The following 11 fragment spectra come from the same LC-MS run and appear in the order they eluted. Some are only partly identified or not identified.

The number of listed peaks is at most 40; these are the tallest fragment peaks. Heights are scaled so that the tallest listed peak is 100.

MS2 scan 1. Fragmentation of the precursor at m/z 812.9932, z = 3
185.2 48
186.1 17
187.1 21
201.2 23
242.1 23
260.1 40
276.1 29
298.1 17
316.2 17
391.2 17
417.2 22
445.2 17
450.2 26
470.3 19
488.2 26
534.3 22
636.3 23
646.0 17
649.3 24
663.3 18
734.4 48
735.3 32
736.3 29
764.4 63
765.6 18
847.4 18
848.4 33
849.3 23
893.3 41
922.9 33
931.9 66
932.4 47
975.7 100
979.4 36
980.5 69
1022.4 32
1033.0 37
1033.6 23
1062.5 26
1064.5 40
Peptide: N[Deamidated]GSLDSPGKQDAEDEEDEEDEK
Posterior probability: 85%
Alternatives: none found
Intensity explained: 40% | Precursor neutral mass: 2435.958 Da | Order not fixed by the main ion series: N1-S3, P7-D14, E21-K22
Assignments: y2 at 276.1; y3 at 391.2; y5 at 649.3; y6 at 764.4; y7 at 893.3; y8 at 1022.4; y16 2+ at 931.9; y17 2+ at 975.7; y18 2+ at 1033.0; b3 at 260.1; b5 at 488.2; b3-H2O at 242.1; b4 2+ or y3-H2O 2+ at 187.1

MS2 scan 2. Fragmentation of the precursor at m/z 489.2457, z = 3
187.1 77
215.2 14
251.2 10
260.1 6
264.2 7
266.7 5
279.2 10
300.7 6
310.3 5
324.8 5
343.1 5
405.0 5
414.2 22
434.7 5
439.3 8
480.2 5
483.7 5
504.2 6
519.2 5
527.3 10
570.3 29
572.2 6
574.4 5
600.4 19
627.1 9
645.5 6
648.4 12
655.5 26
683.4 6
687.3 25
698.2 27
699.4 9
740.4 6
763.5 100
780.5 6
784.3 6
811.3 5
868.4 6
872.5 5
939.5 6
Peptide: HEC[Carbamidomethyl]AEALGAIARPA
Posterior probability: 99%
Alternatives: none found
Intensity explained: 44% | Precursor neutral mass: 1464.715 Da | Peptide ends: one end was not made by the enzyme | Order not fixed by the main ion series: H1-E2, C3-E5, P13-A14
Assignments: y2 at 187.1; y3 at 343.1; y4 at 414.2; y5 at 527.3; y5 2+ at 264.2; y7 at 655.5; y12 2+ at 600.4; b5 at 627.1; b6 at 698.2; b7 at 811.3; b8 at 868.4; b8 2+ at 434.7; b9 at 939.5; b4-H2O at 480.2; b6 iso1 at 699.4

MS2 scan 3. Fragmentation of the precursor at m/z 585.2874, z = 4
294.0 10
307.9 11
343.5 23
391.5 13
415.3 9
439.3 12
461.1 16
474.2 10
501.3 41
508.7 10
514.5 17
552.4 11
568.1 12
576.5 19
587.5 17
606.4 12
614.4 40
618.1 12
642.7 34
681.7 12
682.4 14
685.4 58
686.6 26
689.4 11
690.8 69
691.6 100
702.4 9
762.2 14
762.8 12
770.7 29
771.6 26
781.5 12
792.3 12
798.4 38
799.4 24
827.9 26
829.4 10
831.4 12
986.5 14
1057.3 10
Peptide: DRTQIAIC[Carbamidomethyl]PN[Deamidated]NHEVHIYEK
Posterior probability: 50%
Alternatives: DRTQIAIC[Carbamidomethyl]PNN[Deamidated]HEVHIYEK [40%]
Too few site-determining ions to place the modification firmly.
Precursor neutral mass: 2337.120 Da
Assignments, taking the likeliest candidate: y3 at 439.3; y4 at 552.4; y5 at 689.4; y11 2+ at 690.8; y11 3+ at 461.1; y12 3+ at 514.5; b4 at 501.3; b5 at 614.4; b5 2+ at 307.9; b6 at 685.4; b6 2+ at 343.5; b7 at 798.4; b7-NH3 at 781.5; b12-H2O 2+ at 702.4; y10 2+ or b11 2+ at 642.7; b6 iso1 at 686.6; b7 iso1 at 799.4

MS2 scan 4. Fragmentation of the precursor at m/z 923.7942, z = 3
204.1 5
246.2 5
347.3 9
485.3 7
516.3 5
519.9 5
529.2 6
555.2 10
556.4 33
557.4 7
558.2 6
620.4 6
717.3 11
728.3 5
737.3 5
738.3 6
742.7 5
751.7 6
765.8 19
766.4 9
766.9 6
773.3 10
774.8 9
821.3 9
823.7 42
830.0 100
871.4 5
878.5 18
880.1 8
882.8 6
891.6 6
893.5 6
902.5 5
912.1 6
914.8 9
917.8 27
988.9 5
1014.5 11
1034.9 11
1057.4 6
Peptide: RSEAEEAITSFN[Deamidated]GHKPPGSSEPITVK
Posterior probability: 40%
Alternatives: none found
Precursor neutral mass: 2768.361 Da
Assignments: y2 at 246.2; y3 at 347.3; y10 at 1014.5; y11 2+ at 556.4; y12 2+ at 620.4; y14 2+ at 717.3; y15 2+ at 774.8; y20 2+ at 1034.9; b14 2+ at 765.8; b15 2+ at 830.0; b16 2+ at 878.5; b5-H2O at 555.2; b10-NH3 at 1057.4; y7 or b7 at 773.3; b15-H2O 2+ or b15-NH3 2+ at 821.3

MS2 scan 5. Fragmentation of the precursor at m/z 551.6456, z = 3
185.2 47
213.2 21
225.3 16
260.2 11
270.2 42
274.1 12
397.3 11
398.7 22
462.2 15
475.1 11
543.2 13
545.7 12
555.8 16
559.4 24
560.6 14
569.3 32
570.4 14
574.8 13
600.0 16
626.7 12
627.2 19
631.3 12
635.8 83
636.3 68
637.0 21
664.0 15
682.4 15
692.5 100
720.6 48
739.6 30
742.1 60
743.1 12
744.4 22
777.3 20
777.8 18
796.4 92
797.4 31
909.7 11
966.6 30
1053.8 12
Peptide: VAVIC[Carbamidomethyl]GSGLGGLTAHLK
Posterior probability: 99%
Alternatives: none found
Intensity explained: 59% | Precursor neutral mass: 1651.915 Da | Peptide ends: one end was not made by the enzyme | Order not fixed by the main ion series: G6-S7, T13-A14, L16-K17
Assignments: y2 at 260.2; y3 at 397.3; y5 at 569.3; y6 at 682.4; y8 at 796.4; y8 2+ at 398.7; y10 at 966.6; y12 2+ at 555.8; y13 2+ at 635.8; y14 2+ at 692.5; y14 3+ at 462.2; y15 2+ at 742.1; y16 2+ at 777.3; b3 at 270.2; b8 at 744.4; b5 or b12 2+ at 543.2; precursor-H2O 3+ at 545.7; y5 iso1 at 570.4; y8 iso1 at 797.4

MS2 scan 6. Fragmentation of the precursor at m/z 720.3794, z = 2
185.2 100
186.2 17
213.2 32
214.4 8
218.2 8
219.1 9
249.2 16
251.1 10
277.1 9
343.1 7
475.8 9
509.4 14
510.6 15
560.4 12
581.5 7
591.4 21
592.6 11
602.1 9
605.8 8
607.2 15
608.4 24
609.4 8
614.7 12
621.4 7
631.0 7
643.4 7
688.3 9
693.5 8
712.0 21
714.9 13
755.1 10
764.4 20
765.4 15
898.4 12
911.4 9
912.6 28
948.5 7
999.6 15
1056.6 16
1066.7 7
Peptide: VIGNGSFGVVYQ[Deamidated]AK
Posterior probability: 40%
Alternatives: VIGN[Deamidated]GSFGVVYQAK [40%]
Too few site-determining ions to place the modification firmly.
Precursor neutral mass: 1438.744 Da
Assignments, taking the likeliest candidate: y2 at 218.2; y8 at 912.6; y9 at 999.6; y10 at 1056.6; y12 2+ at 614.7; b2 at 213.2; y5-H2O at 591.4; a2 at 185.2; y4 or b6-H2O at 510.6

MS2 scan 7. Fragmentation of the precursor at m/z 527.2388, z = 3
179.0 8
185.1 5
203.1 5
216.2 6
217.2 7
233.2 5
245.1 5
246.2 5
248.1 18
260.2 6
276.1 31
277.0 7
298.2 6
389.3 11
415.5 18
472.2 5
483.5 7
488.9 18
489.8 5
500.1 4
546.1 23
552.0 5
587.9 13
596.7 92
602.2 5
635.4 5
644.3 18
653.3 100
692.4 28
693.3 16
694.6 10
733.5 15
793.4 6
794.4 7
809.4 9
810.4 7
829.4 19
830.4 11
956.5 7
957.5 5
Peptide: NC[Carbamidomethyl]LTN[Deamidated]FHGMDLTR
Posterior probability: 80%
Alternatives: N[Deamidated]C[Carbamidomethyl]LTNFHGMDLTR [10%]
Too few site-determining ions to place the modification firmly.
Precursor neutral mass: 1578.695 Da
Assignments, taking the likeliest candidate: y2 at 276.1; y3 at 389.3; y5 at 635.4; y6 at 692.4; y7 at 829.4; y7 2+ at 415.5; y8 2+ at 488.9; y9 2+ at 546.1; y12 2+ at 733.5; b4-NH3 at 472.2; y10 2+ or b10 2+ at 596.7; y6 iso1 at 693.3; y7 iso1 at 830.4

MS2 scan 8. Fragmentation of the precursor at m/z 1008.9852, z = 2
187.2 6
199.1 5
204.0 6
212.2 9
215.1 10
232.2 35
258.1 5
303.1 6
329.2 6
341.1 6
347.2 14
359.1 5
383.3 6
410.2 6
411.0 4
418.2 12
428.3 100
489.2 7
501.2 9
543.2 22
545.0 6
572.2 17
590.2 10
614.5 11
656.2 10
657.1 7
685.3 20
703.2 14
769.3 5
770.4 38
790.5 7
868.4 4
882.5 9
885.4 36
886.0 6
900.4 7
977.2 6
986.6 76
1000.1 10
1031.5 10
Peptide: AC[Carbamidomethyl]ADATLSQITN[Deamidated]NIDPVGR
Posterior probability: 80%
Alternatives: AC[Carbamidomethyl]ADATLSQITNN[Deamidated]IDPVGR [5%]
Too few site-determining ions to place the modification firmly.
Precursor neutral mass: 2015.956 Da
Assignments, taking the likeliest candidate: y4 at 428.3; y5 at 543.2; y6 at 656.2; y7 at 770.4; y8 at 885.4; y9 at 986.6; y11 2+ at 614.5; b3 at 303.1; b4 at 418.2; b5 at 489.2; b6 at 590.2; b7 at 703.2; b8 at 790.5; b10 at 1031.5; y4-H2O at 410.2; y8-NH3 at 868.4; b6-H2O at 572.2; b7-H2O at 685.3; b9-H2O at 900.4; a2 at 204.0; y2-NH3 or b2-NH3 at 215.1; y2 or b2 at 232.2; precursor-H2O 2+ at 1000.1

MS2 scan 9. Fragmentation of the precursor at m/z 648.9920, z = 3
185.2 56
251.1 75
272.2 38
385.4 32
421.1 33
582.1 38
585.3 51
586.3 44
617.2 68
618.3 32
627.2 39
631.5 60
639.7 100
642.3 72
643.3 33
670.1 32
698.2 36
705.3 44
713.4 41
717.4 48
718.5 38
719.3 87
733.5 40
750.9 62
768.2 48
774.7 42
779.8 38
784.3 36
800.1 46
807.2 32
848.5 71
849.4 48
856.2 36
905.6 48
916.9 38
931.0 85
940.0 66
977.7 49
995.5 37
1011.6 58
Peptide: M[Oxidation]AAAAASGAGGVAVAGAGGAGPAGR via the M+3 peak
Posterior probability: 65%
Alternatives: none found
Precursor neutral mass: 1943.954 Da (M+3 peak)
Assignments: y7 at 585.3; y8 at 642.3; y9 at 713.4; y13 at 1011.6; b23 2+ at 856.2; y8 iso1 at 643.3

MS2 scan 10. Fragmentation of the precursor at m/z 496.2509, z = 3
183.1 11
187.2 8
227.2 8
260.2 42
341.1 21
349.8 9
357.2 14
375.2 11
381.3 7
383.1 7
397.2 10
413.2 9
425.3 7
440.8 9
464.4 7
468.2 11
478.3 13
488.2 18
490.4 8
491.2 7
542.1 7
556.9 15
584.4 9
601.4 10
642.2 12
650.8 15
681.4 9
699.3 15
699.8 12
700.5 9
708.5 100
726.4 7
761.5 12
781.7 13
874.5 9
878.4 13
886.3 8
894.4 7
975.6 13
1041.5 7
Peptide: AN[Deamidated]GMHTLC[Carbamidomethyl]LLDIK
Posterior probability: 98%
Alternatives: none found
Intensity explained: 59% | Precursor neutral mass: 1485.731 Da | Order not fixed by the main ion series: G3-H5, I12-K13
Assignments: y2 at 260.2; y3 at 375.2; y5 at 601.4; y6 at 761.5; y6 2+ at 381.3; y7 at 874.5; y8 at 975.6; y11 2+ at 650.8; y12 2+ at 708.5; b7 at 726.4; b8 at 886.3; y3-H2O at 357.2; y5-NH3 at 584.4; y12-H2O 2+ at 699.3; b3-NH3 at 227.2; y4 or y8 2+ at 488.2; b10 2+ or y9 2+ at 556.9; precursor-H2O 3+ at 490.4

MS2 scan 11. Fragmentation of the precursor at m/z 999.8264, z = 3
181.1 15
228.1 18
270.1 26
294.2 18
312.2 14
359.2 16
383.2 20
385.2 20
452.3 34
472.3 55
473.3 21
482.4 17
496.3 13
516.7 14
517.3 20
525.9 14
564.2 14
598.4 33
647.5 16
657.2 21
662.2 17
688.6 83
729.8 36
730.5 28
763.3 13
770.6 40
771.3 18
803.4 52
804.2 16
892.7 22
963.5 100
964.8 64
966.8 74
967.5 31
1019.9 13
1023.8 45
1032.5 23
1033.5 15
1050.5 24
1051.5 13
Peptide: ADHQPLTEASYVNLPTIALC[Carbamidomethyl]N[Deamidated]TDSPLR
Posterior probability: 40%
Alternatives: none found
Precursor neutral mass: 2996.457 Da
Assignments: y3 at 385.2; y4 at 472.3; y5 2+ at 294.2; y6 at 688.6; y7 at 803.4; y13 2+ at 729.8; b4 at 452.3; b6 at 662.2; b7 at 763.3; b10 at 1050.5; b10 2+ at 525.9; b14 2+ at 770.6; b10-H2O at 1032.5; b9 2+ or y8 2+ at 482.4; y8 or b9 at 963.5; y4 iso1 at 473.3; y7 iso1 at 804.2; b10 iso1 at 1051.5

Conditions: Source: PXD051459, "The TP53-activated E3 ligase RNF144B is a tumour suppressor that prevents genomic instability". Taxon: Mus musculus. The protein sample was treated with trypsin for digestion. Precursors were fragmented using HCD; instrument: Orbitrap Eclipse. Fragment masses are of low resolution, good to about 0.5 m/z.